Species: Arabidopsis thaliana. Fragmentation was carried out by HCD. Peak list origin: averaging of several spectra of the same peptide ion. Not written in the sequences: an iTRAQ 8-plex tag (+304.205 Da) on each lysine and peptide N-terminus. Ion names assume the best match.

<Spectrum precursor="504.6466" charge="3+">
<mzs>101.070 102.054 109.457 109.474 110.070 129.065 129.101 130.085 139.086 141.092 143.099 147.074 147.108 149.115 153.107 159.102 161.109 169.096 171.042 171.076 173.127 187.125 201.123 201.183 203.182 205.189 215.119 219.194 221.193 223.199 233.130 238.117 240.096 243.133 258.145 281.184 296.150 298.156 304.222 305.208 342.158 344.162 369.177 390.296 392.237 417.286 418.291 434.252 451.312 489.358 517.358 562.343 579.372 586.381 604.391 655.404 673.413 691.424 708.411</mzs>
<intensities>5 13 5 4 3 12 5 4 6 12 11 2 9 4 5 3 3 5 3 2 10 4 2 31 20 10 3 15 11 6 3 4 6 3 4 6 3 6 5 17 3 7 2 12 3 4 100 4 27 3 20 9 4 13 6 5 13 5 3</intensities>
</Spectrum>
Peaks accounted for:
451.31	y1
579.37	y2
708.41	y3
418.29	b1
517.36	b2
604.39	b3
691.42	b4
562.34	y2-NH3
586.38	b3-H2O
673.41	b4-H2O
390.30	a1
173.13	SI-CO internal
201.12	SI internal
243.13	IE internal
101.07	imm(Q)
102.05	imm(E)
305.21	intact tag
Ranked matches:
1. IVSSIEQK (confidence 99%)
Modifications: only the fixed ones
Theoretical neutral mass: 1510.9180 Da